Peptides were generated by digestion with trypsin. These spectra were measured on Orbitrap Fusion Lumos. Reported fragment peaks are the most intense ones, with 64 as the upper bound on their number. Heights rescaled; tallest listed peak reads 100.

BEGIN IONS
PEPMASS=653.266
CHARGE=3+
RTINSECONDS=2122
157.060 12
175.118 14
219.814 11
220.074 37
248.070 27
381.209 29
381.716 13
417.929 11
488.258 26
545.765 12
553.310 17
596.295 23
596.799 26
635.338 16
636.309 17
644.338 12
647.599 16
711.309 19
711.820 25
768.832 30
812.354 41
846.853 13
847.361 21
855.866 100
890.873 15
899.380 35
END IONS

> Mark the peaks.
y15++ 855.866 | y14++ 812.354 | a2 220.074 | y16++ 899.380 | y13++ 768.832 | y6++ 381.209 | b2 248.070 | y8++ 488.258 | y10++ isotope 596.799 | y10++ 596.295 | y15-NH3++ 847.361 | y12++ 711.309 | precursor-NH3+++ 647.599 | y16-NH3++ 890.873 | y1 175.118 | y15-H2O++ 846.853 | y9++ 545.765

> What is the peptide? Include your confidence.
C[Carbamidomethyl]SSSDDDTDVDMEGLRR (confidence 99%)

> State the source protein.
Pre-B-cell leukemia transcription factor-interacting protein 1 (PBXIP1, Q96AQ6), residues 145 to 161.

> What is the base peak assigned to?
The peak at m/z 855.866 comes from y15++, that is, the last 15 residues (SSDDDTDVDMEGLRR), charge 2+.